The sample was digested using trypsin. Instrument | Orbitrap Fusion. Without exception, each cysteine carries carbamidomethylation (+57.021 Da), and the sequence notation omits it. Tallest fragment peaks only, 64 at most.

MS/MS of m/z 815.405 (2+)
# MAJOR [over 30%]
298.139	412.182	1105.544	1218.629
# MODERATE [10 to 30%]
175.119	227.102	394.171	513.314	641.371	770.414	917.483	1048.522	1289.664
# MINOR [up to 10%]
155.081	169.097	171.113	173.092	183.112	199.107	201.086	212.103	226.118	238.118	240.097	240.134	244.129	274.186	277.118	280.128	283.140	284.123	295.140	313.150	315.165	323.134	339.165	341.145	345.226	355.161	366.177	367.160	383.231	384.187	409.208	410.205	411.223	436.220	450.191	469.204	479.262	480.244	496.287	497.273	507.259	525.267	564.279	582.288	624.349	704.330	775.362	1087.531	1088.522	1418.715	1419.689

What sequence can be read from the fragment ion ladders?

The precursor is at m/z 815.405, its charge is 2+, and its neutral mass is 1628.795 Da.

y series | from C-terminus | start H2O + H+ (19.018):
y1 175.119: +156.101 = R
y2 274.186: +99.067 = V
y3 345.226: +71.040 = A
y5 513.314: +168.088 = a gap, perhaps A + P
y6 641.371: +128.057 = Q
y7 770.414: +129.043 = E
y8 917.483: +147.069 = F
y9 1048.522: +131.039 = M
y10 1105.544: +57.022 = G
y11 1218.629: +113.085 = L/I
y12 1289.664: +71.035 = A
y13 1418.715: +129.051 = E
Mass difference, last y ion to MH+: 211.09 = a gap, perhaps N + P

Reading from the N-terminal end, the b series starts at a proton (1.007):
b? 212.103: +211.096 = a gap, perhaps N + P
b? 341.145: +129.042 = E
b? 412.182: +71.037 = A
b? 525.267: +113.085 = L/I
b? 582.288: +57.021 = G

Sequence with mass gaps: [211.096]EALGMFEQ[168.088]AVR. L is written for L/I.

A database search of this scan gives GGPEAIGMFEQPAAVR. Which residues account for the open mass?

- GGP: calculated 211.096, observed 211.096
- PA: calculated 168.090, observed 168.088
The whole peptide comes to 1628.798 Da, against 1628.795 measured.

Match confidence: 0.99
Ions assigned: y10 = 1105.544, y11 = 1218.629, b5 = 412.182, internal-PEA = 298.139, internal-PE = 227.102, y8 = 917.483, y5 = 513.314, y9 = 1048.522, y12 = 1289.664, y6 = 641.371, y7 = 770.414, y1 = 175.119, b5-18 = 394.171, b4 = 341.145, a5 = 384.187, b4-18 = 323.134, internal-GPE = 284.123, b3 = 212.103, a6 = 497.273, b6 = 525.267, internal-PE-28 = 199.107, y5-17 = 496.287, b6-18 = 507.259, a4 = 313.150, internal-EQP = 355.161, y2 = 274.186, y3 = 345.226, internal-GP = 155.081, internal-IG = 171.113, internal-PAA = 240.134, internal-QP = 226.118, y6-17 = 624.349, y10-17 = 1088.522, b7-18 = 564.279, y13 = 1418.715, internal-PEAI = 411.223, internal-EA = 201.086, internal-FE = 277.118, b7 = 582.288, internal-EA-28 = 173.092, y10-18 = 1087.531, internal-PEA-18 = 280.128, internal-PA = 169.097